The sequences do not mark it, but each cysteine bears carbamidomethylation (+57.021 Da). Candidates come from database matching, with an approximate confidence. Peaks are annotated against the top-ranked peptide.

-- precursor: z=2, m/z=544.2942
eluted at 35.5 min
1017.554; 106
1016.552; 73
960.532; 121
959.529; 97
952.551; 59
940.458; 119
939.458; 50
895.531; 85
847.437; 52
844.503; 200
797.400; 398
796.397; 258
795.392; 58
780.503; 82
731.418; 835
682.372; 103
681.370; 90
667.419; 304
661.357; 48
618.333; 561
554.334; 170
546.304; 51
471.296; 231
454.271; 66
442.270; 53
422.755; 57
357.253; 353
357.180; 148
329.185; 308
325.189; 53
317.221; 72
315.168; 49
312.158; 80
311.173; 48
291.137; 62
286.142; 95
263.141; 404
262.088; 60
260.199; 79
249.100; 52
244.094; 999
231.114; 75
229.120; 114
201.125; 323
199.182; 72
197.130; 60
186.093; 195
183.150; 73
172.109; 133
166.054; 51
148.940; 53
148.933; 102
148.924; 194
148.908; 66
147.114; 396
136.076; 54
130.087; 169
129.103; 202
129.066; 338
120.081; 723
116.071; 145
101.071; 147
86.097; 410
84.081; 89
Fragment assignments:
147.114: y1 +K
260.199: y2 +I
357.253: y3 +P
471.296: y4 +N
618.333: y5 +M(ox)
731.418: y6 +L
844.503: y7 +L
422.755: y7(2+)
959.529: y8 +D
1016.552: y9 +G
129.066: b2 +AG
244.094: b3 +D
357.180: b4 +L
129.103: y1-H2O
130.087: y1-NH3
454.271: y4-NH3
554.334: y5-CH4SO
667.419: y6-CH4SO
780.503: y7-CH4SO
895.531: y8-CH4SO
952.551: y9-CH4SO
101.071: a2
329.185: a4
201.125: int. DL-CO
229.120: int. DL
262.088: int. M(ox)N
286.142: int. GDL
325.189: int. NPI
84.081: imm. K-NH3
86.097: imm. L/I
Proposed peptide: AGDLLM(ox)NPIK (0.99)
PTMs: oxidation on M6
Monoisotopic mass: 1086.5743 Da
Error: -0.4 ppm
Explained intensity: 62%
Order not fixed by the main ion series: none

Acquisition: The origin of the sample is Prevotella intermedia ATCC 25611 = DSM 20706. Conditions of this sample: strain: ATCC 25611. The proteins had been digested by trypsin. Acquired on Orbitrap Fusion Lumos.